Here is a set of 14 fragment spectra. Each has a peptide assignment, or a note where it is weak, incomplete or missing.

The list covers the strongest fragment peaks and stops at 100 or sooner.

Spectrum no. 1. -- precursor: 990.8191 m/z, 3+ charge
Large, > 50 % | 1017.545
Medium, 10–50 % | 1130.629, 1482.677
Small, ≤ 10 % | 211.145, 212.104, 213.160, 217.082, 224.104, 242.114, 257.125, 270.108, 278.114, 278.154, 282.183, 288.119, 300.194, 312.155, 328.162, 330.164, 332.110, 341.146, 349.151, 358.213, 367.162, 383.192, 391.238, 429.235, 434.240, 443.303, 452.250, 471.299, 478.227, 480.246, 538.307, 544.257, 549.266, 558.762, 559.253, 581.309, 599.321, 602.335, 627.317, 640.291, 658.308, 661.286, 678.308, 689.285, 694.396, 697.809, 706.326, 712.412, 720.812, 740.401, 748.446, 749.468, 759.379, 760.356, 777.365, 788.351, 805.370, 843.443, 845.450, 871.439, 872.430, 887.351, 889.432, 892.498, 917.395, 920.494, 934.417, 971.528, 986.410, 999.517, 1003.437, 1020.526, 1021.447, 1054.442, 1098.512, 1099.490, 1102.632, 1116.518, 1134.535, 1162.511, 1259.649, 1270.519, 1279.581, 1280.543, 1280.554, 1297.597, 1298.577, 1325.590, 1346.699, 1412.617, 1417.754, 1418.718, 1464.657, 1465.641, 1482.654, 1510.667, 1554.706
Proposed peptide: VLSEDNFESLYNAAASEIPGS(fo)PIFIMK (0.85); else none of these (0.15)
Modified residues: formylation on S21
Precursor mass error: -0.5 ppm
Labelled peaks:
278.154 → y2
391.238 → y3
538.307 → y4
748.446 → y6
920.494 → y8
1017.545 → y9
1130.629 → y10
1346.699 → y12
1417.754 → y13
213.160 → b2
300.194 → b3
429.235 → b4
544.257 → b5
658.308 → b6
805.370 → b7
934.417 → b8
1021.447 → b9
1134.535 → b10
1297.597 → b11
1482.677 → b13
845.450 → y7-18
282.183 → b3-18
640.291 → b6-18
788.351 → b7-17
917.395 → b8-17
1003.437 → b9-18
1116.518 → b10-18
1279.581 → b11-18
1464.657 → b13-18
1465.641 → b13-17
211.145 → IP internal
217.082 → SE internal
257.125 → NAA internal
270.108 → PGS(fo) internal
278.114 → YN internal
288.119 → ASE internal
312.155 → LSE-18 internal
328.162 → NAAA internal
330.164 → LSE internal
332.110 → SED internal
349.151 → YNA internal
358.213 → PIF internal
367.162 → PGS(fo)P internal
383.192 → IPGS(fo) internal
471.299 → PIFI internal
478.227 → SLYN internal
480.246 → PGS(fo)PI internal
602.335 → PIFIM internal
627.317 → PGS(fo)PIF internal

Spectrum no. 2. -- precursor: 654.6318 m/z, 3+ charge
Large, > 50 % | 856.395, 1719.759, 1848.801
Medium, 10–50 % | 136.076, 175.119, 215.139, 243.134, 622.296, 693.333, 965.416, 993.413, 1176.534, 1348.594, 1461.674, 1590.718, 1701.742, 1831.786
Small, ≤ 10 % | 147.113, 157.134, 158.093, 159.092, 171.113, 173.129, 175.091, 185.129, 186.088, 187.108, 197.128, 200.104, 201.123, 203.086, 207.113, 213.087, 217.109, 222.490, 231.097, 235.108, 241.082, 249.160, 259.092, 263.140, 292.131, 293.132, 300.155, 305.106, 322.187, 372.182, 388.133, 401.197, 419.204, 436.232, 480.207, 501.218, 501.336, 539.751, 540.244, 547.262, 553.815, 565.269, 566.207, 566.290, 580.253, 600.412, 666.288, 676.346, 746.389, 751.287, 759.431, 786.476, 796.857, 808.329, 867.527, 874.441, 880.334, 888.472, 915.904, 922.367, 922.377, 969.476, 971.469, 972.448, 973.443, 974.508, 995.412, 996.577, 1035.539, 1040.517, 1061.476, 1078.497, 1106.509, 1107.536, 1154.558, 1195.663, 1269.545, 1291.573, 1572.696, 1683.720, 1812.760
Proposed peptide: IEEELGDNAIYAGENFR plus a sodium ion in place of a proton (+21.982 Da), site not determined (0.90)
Labelled peaks:
175.119 → y1
322.187 → y2
436.232 → y3
565.269 → y4
622.296 → y5
693.333 → y6
856.395 → y7
969.476 → y8
1040.517 → y9
1154.558 → y10
1291.573 → y11
1348.594 → y12
1461.674 → y13
1590.718 → y14
1719.759 → y15
1848.801 → y16
243.134 → b2
501.218 → b4
808.329 → b7
922.377 → b8
993.413 → b9
1106.509 → b10
158.093 → y1-17
419.204 → y3-17
547.262 → y4-18
666.288 → y12-17^2+
1572.696 → y14-18
1701.742 → y15-18
1831.786 → y16-17
915.904 → y16-18^2+
215.139 → a2
965.416 → a9
1078.497 → a10
157.134 → AI-28 internal
171.113 → LG internal
185.129 → AI internal
186.088 → NA internal
207.113 → YA-28 internal
231.097 → EE-28 internal
235.108 → YA internal
241.082 → EE-18 internal
259.092 → EE internal
292.131 → YAG internal
300.155 → ELG internal
388.133 → EEE internal
136.076 → imm Y

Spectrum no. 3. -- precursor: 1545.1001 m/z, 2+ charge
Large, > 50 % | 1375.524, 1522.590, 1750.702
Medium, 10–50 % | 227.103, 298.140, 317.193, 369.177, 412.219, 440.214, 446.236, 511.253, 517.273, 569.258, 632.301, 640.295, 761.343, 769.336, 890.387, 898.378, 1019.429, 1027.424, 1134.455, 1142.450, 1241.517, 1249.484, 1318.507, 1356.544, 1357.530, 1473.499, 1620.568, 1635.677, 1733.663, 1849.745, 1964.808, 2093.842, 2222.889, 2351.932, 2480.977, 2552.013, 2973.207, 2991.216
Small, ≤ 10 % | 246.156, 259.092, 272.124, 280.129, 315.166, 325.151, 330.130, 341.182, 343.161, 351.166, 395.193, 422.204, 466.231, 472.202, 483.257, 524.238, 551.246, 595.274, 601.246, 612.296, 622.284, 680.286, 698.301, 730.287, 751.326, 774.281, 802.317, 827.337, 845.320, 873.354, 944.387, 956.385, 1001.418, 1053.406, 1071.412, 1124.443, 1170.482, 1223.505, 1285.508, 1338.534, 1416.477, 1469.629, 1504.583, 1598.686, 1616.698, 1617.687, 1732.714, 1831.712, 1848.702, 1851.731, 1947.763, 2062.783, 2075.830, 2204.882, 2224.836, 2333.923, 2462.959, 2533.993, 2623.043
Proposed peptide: APEAAAEEEEDVDLFGS(ph)DDEEEDAEAAR (0.99)
Modified residues: phosphorylation on S17
Precursor mass error: +0.9 ppm
Labelled peaks:
246.156 → y2
317.193 → y3
446.236 → y4
517.273 → y5
632.301 → y6
761.343 → y7
890.387 → y8
1019.429 → y9
1134.455 → y10
1249.484 → y11
1416.477 → y12
1473.499 → y13
1620.568 → y14
1733.663 → y15
1947.763 → y17
2062.783 → y18
298.140 → b3
369.177 → b4
440.214 → b5
511.253 → b6
640.295 → b7
769.336 → b8
898.378 → b9
1027.424 → b10
1142.450 → b11
1241.517 → b12
1356.544 → b13
1469.629 → b14
1616.698 → b15
873.354 → y8-17
1001.418 → y9-18
1318.507 → y12-98
1375.524 → y13-98
1522.590 → y14-98
1635.677 → y15-98
1750.702 → y16-98
1964.808 → y18-98
2093.842 → y19-98
2222.889 → y20-98
2351.932 → y21-98
2480.977 → y22-98
2552.013 → y23-98
2623.043 → y24-98
280.129 → b3-18
351.166 → b4-18
422.204 → b5-18
622.284 → b7-18
751.326 → b8-18
1124.443 → b11-18
1223.505 → b12-18
1338.534 → b13-18
1598.686 → b15-18
341.182 → a4
412.219 → a5
483.257 → a6
612.296 → a7
227.103 → PE internal
259.092 → EE internal
272.124 → EAA internal
330.130 → AEE internal
343.161 → EAAA internal
569.258 → PEAAAE internal

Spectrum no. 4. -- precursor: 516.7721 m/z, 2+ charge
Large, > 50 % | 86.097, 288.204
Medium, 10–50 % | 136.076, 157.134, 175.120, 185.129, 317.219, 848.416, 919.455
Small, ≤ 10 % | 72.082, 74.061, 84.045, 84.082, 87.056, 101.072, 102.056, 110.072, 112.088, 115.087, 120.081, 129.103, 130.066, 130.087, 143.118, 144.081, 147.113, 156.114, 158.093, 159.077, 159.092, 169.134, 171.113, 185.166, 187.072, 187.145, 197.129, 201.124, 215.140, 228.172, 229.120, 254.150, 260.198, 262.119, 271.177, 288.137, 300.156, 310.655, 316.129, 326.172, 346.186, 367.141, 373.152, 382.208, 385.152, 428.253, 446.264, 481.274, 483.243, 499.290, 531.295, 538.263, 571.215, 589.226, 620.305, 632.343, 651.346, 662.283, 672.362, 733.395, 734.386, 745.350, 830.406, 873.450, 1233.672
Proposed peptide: IAS(fo)TWEGIK (0.85); else none of these (0.15)
Modified residues: formylation on S3
Precursor mass error: +0.9 ppm
Labelled peaks:
147.113 → y1
260.198 → y2
317.219 → y3
446.264 → y4
632.343 → y5
733.395 → y6
848.416 → y7
919.455 → y8
185.129 → b2
300.156 → b3
129.103 → y1-18
130.087 → y1-17
428.253 → y4-18
830.406 → y7-18
157.134 → a2
143.118 → GI-28 internal
159.077 → AS(fo)-28 internal
171.113 → GI internal
187.072 → AS(fo) internal
288.137 → TW internal
316.129 → WE internal
373.152 → WEG internal
74.061 → imm T
84.045 → imm E-18
84.082 → imm K-17
86.097 → imm L/I
102.056 → imm E
159.092 → imm W

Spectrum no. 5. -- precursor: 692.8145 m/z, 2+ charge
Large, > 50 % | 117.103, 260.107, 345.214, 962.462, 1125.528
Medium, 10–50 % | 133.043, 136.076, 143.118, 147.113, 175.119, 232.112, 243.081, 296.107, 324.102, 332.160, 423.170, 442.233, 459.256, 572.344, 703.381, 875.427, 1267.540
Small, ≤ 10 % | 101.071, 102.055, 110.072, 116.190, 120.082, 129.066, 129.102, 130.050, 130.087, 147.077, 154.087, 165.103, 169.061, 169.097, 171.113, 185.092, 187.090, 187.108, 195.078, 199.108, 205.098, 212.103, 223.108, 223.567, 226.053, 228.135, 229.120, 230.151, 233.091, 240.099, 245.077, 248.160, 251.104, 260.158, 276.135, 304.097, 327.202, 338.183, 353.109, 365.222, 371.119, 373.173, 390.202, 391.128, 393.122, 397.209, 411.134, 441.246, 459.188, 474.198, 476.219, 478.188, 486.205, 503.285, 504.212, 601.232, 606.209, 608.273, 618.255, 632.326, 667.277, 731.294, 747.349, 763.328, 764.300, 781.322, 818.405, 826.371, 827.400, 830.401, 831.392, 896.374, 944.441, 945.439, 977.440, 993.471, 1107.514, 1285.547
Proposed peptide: VC(cam)YSGDMLNPTK (0.99)
Modified residues: carbamidomethylation on C2
Precursor mass error: -1.3 ppm
Specificity: one end was not made by the enzyme
Labelled peaks:
147.113 → y1
248.160 → y2
345.214 → y3
459.256 → y4
572.344 → y5
703.381 → y6
818.405 → y7
875.427 → y8
962.462 → y9
1125.528 → y10
1285.547 → y11
260.107 → b2
423.170 → b3
129.102 → y1-18
130.087 → y1-17
230.151 → y2-18
327.202 → y3-18
441.246 → y4-18
442.233 → y4-17
944.441 → y9-18
945.439 → y9-17
1107.514 → y10-18
1267.540 → y11-18
232.112 → a2
171.113 → PT-28 internal
199.108 → PT internal
212.103 → NP internal
223.108 → YS-28 internal
228.135 → LN internal
233.091 → YS-18 internal
251.104 → YS internal
296.107 → C(cam)Y-28 internal
304.097 → GDM internal
324.102 → C(cam)Y internal
391.128 → SGDM internal
393.122 → C(cam)YS-18 internal
411.134 → C(cam)YS internal
133.043 → imm C(cam)
136.076 → imm Y

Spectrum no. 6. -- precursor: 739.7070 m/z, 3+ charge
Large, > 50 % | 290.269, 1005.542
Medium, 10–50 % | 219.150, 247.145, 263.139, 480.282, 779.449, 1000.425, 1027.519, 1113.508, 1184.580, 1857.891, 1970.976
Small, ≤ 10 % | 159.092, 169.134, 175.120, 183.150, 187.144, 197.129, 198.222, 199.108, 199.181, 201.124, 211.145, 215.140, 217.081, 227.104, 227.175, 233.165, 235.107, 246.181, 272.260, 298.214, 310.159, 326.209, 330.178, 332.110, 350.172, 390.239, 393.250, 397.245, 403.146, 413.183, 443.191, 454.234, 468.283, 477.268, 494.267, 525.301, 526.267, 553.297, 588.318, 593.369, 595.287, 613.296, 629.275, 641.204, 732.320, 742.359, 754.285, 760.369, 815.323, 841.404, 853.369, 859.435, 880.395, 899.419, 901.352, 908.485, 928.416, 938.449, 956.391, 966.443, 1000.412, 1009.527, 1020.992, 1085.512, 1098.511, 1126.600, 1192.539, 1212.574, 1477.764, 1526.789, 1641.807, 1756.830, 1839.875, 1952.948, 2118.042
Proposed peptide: VFITDDATDLVPEWLSFVK and a sodium ion in place of a proton (+21.982 Da), position not fixed by the fragments (0.90)
Labelled peaks:
246.181 → y2
393.250 → y3
197.129 → y3^2+
480.282 → y4
593.369 → y5
779.449 → y6
908.485 → y7
1005.542 → y8
1526.789 → y13
1641.807 → y14
1756.830 → y15
1857.891 → y16
1970.976 → y17
2118.042 → y18
247.145 → b2
1000.425 → b9
1113.508 → b10
1212.574 → b11
494.267 → y8-18^2+
1839.875 → y16-18
1952.948 → y17-18
219.150 → a2
1085.512 → a10
1184.580 → a11
187.144 → IT-28 internal
199.108 → PE-28 internal
201.124 → LS internal
215.140 → IT internal
217.081 → TD internal
227.104 → PE internal
235.107 → SF internal
332.110 → TDD internal
350.172 → D(na)LV internal
403.146 → TDDA internal
413.183 → PEW internal
526.267 → PEWL internal
613.296 → PEWLS internal
760.369 → PEWLSF internal
159.092 → imm W

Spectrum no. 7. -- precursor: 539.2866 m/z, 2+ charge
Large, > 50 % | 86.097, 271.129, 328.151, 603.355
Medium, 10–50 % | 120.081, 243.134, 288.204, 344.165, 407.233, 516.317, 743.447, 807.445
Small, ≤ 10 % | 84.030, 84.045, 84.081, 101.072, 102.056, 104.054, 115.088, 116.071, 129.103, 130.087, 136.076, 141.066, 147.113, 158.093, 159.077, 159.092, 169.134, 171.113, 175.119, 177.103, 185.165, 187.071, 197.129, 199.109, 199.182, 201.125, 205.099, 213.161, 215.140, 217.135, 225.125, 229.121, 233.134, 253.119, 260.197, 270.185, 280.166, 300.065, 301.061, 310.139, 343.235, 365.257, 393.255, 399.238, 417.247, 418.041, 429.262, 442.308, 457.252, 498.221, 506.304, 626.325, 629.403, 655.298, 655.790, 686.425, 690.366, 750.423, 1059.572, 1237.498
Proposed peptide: (fo)-EIGFPVM(ox)IK (0.85); else none of these (0.15)
Modified residues: formylation on the N-terminus and oxidation on M7
Precursor mass error: +1.0 ppm
Labelled peaks:
147.113 → y1
260.197 → y2
407.233 → y3
506.304 → y4
603.355 → y5
750.423 → y6
807.445 → y7
271.129 → b2
328.151 → b3
129.103 → y1-18
130.087 → y1-17
343.235 → y3-64
686.425 → y6-64
743.447 → y7-64
253.119 → b2-18
310.139 → b3-18
243.134 → a2
169.134 → PV-28 internal
171.113 → IG internal
177.103 → GF-28 internal
197.129 → PV internal
205.099 → GF internal
344.165 → PVM(ox) internal
457.252 → PVM(ox)I internal
84.045 → imm E-18
84.081 → imm K-17
86.097 → imm L/I
102.056 → imm E
104.054 → imm M
120.081 → imm F

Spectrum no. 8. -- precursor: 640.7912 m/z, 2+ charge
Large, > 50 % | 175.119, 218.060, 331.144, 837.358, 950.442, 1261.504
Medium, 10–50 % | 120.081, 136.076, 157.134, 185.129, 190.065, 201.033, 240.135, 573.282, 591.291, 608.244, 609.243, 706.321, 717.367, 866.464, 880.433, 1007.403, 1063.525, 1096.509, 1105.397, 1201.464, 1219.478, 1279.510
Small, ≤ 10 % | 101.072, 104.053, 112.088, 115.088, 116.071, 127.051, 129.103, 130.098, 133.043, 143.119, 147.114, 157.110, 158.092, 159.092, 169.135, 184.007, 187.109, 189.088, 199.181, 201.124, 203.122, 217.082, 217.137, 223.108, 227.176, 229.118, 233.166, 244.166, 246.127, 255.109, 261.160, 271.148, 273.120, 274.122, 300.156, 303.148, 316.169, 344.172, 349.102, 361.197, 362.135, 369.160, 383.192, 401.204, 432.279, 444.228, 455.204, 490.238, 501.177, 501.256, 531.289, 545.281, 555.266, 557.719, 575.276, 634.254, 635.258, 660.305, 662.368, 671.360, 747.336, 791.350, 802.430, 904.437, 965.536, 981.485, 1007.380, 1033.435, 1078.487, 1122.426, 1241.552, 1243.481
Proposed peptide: GC(cam)LLMDTT(fo)WR (0.85); else GC(cam)LLMDT(fo)TWR (0.05)
Modified residues: carbamidomethylation on C2 and formylation on T8
Precursor mass error: -0.8 ppm
Labelled peaks (top candidate):
175.119 → y1
361.197 → y2
490.238 → y3
591.291 → y4
706.321 → y5
837.358 → y6
950.442 → y7
1063.525 → y8
218.060 → b2
331.144 → b3
444.228 → b4
575.276 → b5
791.350 → b7
157.110 → y1-18
158.092 → y1-17
344.172 → y2-17
573.282 → y4-18
190.065 → a2
303.148 → a3
189.088 → DT-28 internal
199.181 → LL-28 internal
217.082 → DT internal
227.176 → LL internal
246.127 → C(cam)L-28 internal
274.122 → C(cam)L internal
104.053 → imm M
112.088 → imm R-17
133.043 → imm C(cam)
159.092 → imm W

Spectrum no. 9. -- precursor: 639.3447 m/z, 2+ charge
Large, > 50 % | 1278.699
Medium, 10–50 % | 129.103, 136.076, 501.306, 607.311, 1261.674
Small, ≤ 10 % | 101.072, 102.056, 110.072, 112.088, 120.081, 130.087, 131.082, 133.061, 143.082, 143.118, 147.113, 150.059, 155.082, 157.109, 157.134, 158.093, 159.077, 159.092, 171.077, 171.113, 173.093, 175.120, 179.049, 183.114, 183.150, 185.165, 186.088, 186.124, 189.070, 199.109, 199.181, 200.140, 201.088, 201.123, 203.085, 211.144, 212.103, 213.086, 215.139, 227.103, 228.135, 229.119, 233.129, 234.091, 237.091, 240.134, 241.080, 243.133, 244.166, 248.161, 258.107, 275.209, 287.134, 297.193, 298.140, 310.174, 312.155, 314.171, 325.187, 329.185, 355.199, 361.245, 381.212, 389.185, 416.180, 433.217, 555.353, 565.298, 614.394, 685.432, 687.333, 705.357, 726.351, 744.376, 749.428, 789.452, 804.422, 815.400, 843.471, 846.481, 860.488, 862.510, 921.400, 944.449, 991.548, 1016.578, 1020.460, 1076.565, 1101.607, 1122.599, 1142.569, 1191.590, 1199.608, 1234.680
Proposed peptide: SAQEISAMVLTK (0.85); else none of these (0.15)
Modified residues: none
Precursor mass error: +4.0 ppm
Specificity: one end was not made by the enzyme
Labelled peaks:
147.113 → y1
248.161 → y2
361.245 → y3
749.428 → y7
862.510 → y8
991.548 → y9
159.077 → b2
287.134 → b3
416.180 → b4
687.333 → b7
129.103 → y1-18
130.087 → y1-17
1101.607 → y10-18
131.082 → a2
101.072 → imm Q
102.056 → imm E

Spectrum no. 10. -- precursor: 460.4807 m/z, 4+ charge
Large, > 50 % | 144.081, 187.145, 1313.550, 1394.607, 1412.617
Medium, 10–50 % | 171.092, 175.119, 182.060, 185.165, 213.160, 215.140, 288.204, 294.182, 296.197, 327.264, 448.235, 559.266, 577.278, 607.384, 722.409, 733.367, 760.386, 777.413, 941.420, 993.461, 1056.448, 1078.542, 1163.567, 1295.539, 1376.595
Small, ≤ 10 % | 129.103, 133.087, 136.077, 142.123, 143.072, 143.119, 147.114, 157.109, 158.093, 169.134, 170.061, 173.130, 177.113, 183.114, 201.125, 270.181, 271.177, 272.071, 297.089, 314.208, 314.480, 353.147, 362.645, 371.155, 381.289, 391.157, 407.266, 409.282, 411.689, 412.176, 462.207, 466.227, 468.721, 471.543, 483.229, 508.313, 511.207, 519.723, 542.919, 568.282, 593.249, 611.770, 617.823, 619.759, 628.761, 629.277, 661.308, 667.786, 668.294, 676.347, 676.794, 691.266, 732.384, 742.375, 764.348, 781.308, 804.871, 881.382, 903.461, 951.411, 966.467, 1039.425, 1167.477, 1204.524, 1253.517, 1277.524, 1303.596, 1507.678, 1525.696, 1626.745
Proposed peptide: IVTIVGAEDGLGVEC(cam)LR + a calcium ion in place of two protons (+37.947 Da) (site open) (0.90)
Labelled peaks:
175.119 → y1
288.204 → y2
448.235 → y3
577.278 → y4
676.347 → y5
733.367 → y6
1056.448 → y9
593.249 → y10^2+
1313.550 → y12
1412.617 → y13
1525.696 → y14
1626.745 → y15
213.160 → b2
314.208 → b3
993.461 → b10
1163.567 → b12
157.109 → y1-18
158.093 → y1-17
271.177 → y2-17
559.266 → y4-18
1039.425 → y9-17
519.723 → y9-18^2+
1167.477 → y10-18
619.759 → y11-18^2+
1295.539 → y12-18
1394.607 → y13-18
804.871 → y15-18^2+
296.197 → b3-18
409.282 → b4-18
185.165 → a2
173.130 → VT-28 internal
183.114 → VT-18 internal
187.145 → TI-28 internal
201.125 → VT internal
215.140 → TI internal
270.181 → IVG internal

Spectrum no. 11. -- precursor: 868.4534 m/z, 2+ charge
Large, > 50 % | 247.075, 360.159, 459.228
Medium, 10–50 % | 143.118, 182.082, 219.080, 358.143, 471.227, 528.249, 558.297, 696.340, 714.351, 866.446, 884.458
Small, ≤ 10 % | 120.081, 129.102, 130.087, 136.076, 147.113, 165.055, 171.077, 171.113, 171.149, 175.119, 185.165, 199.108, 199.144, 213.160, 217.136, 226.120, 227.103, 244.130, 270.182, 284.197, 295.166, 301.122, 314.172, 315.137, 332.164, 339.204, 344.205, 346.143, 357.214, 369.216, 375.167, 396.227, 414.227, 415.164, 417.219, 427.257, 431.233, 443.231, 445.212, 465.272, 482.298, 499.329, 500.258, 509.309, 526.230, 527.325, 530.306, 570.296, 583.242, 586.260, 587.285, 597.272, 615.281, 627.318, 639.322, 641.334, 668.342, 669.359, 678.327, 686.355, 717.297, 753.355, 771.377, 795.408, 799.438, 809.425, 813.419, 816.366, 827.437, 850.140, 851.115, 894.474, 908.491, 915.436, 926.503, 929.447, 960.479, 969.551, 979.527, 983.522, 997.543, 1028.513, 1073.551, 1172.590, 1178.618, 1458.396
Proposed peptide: DMIVVPEMIGSVIGIY (0.99)
Modified residues: none
Precursor mass error: -0.8 ppm
Specificity: one end was not made by the enzyme
Labelled peaks:
182.082 → y1
295.166 → y2
465.272 → y4
1178.618 → y11
247.075 → b2
360.159 → b3
459.228 → b4
558.297 → b5
915.436 → b8
1028.513 → b9
219.080 → a2
332.164 → a3
431.233 → a4
530.306 → a5
143.118 → IG-28 internal
171.113 → IG internal
171.149 → VV-28 internal
185.165 → IV-28 internal
199.108 → PE-28 internal
199.144 → VV internal
213.160 → IV internal
226.120 → GSV-18 internal
227.103 → PE internal
244.130 → GSV internal
270.182 → VIG internal
284.197 → IGI internal
357.214 → IGSV internal
358.143 → PEM internal
471.227 → PEMI internal
528.249 → PEMIG internal
615.281 → PEMIGS internal
136.076 → imm Y

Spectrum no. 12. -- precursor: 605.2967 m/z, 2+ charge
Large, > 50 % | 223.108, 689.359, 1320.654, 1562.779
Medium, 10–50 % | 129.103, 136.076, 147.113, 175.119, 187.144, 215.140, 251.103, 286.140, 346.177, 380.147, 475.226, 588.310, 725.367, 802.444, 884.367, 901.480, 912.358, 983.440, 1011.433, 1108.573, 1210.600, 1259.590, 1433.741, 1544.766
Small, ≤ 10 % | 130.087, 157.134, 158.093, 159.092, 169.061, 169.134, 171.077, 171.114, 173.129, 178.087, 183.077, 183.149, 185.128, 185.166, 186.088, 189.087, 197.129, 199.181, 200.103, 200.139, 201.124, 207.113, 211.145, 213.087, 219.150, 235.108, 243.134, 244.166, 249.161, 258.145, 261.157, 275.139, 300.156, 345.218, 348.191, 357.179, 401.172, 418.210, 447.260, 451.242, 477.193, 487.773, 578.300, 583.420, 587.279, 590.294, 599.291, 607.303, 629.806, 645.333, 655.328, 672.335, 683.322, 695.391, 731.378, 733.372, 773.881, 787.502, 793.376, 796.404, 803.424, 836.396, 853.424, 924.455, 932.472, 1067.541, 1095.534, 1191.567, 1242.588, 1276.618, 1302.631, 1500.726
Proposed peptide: GDLAQFMVSNK (0.90)
Modified residues: none
Precursor mass error: -5.9 ppm
Specificity: one end was not made by the enzyme
Labelled peaks:
147.113 → y1
261.157 → y2
348.191 → y3
447.260 → y4
578.300 → y5
725.367 → y6
853.424 → y7
924.455 → y8
286.140 → b3
357.179 → b4
129.103 → y1-18
130.087 → y1-17
836.396 → y7-17
418.210 → y7-18^2+
258.145 → a3

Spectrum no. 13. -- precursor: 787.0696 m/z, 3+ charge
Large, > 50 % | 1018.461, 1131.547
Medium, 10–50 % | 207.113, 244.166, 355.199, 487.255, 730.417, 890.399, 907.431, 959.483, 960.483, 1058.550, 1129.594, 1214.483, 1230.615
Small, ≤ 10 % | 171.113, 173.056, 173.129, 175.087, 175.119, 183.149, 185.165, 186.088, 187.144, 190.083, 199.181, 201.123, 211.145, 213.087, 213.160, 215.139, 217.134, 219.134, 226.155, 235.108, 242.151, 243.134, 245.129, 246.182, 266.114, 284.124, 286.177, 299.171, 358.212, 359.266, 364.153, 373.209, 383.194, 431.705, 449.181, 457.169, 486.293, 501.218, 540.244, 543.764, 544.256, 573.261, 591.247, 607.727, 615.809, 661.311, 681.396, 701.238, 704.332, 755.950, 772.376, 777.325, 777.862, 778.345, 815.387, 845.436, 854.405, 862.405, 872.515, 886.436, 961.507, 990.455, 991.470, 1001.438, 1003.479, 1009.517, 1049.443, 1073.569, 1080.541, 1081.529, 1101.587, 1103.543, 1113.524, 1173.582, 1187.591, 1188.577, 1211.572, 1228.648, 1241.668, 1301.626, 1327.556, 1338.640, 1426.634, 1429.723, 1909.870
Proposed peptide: NAIEHD(-h2o)DIQIVAVNDPFIEPK (0.40); else NAIEHDD(-h2o)IQIVAVNDPFIEPK (0.40); else NAIE(-h2o)HDDIQIVAVNDPFIEPK (0.10)
Labelled peaks (top candidate):
244.166 → y2
373.209 → y3
486.293 → y4
730.417 → y6
845.436 → y7
959.483 → y8
1058.550 → y9
1129.594 → y10
1228.648 → y11
186.088 → b2
299.171 → b3
777.325 → b7
890.399 → b8
1018.461 → b9
1131.547 → b10
1230.615 → b11
615.809 → b11^2+
815.387 → b15^2+
226.155 → y2-18
355.199 → y3-18
1001.438 → b9-17
501.218 → b9-17^2+
1113.524 → b10-18
862.405 → a8
1103.543 → a10
171.113 → VA internal
185.165 → IV-28 internal
213.087 → DP internal
213.160 → IV internal
215.139 → IE-28 internal
217.134 → PF-28 internal
242.151 → IQ internal
243.134 → IE internal
245.129 → PF internal
358.212 → PFI internal
487.255 → PFIE internal
960.483 → y8 isotope

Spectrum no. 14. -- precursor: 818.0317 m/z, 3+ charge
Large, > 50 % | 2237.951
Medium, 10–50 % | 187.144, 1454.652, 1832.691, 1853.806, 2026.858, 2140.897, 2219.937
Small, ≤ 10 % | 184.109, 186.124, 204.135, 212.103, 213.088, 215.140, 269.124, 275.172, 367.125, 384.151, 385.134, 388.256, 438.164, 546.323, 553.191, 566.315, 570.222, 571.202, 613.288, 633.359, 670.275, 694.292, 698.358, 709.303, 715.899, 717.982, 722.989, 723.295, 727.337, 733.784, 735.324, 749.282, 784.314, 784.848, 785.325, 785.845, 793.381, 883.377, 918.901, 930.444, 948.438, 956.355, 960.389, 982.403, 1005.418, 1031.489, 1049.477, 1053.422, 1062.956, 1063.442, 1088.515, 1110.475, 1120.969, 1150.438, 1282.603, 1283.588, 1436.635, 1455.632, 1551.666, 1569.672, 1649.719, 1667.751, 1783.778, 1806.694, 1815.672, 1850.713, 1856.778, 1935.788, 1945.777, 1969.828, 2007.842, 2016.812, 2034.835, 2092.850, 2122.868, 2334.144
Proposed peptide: TIPN(deam)GDADVDGNGHGTHC(cam)SGTIAGK (0.85); else none of these (0.15)
Modified residues: deamidation on N4 and carbamidomethylation on C18
Precursor mass error: +0.5 ppm
Labelled peaks:
204.135 → y2
275.172 → y3
388.256 → y4
546.323 → y6
633.359 → y7
793.381 → y8
930.444 → y9
1031.489 → y10
1088.515 → y11
613.288 → y12^2+
1282.603 → y13
727.337 → y15^2+
784.848 → y16^2+
1667.751 → y17
1853.806 → y19
2140.897 → y22
2237.951 → y23
215.140 → b2
785.325 → b8
982.403 → b20^2+
186.124 → y2-18
1436.635 → y15-17
1551.666 → y16-17
1649.719 → y17-18
883.377 → y18-17^2+
918.901 → y19-17^2+
2007.842 → y21-18
2122.868 → y22-18
2219.937 → y23-18
1110.475 → y23-18^2+
1945.777 → b20-18
187.144 → a2
213.088 → PN(deam) internal
385.134 → PN(deam)GD internal
571.202 → PN(deam)GDAD internal

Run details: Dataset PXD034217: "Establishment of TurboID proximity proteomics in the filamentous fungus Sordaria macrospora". The analysed material came from Sordaria macrospora. Enzyme used for proteolysis: trypsin. Data were collected on Q Exactive HF. Fragment m/z values are singly charged equivalents where a charge could be assigned, and as recorded otherwise.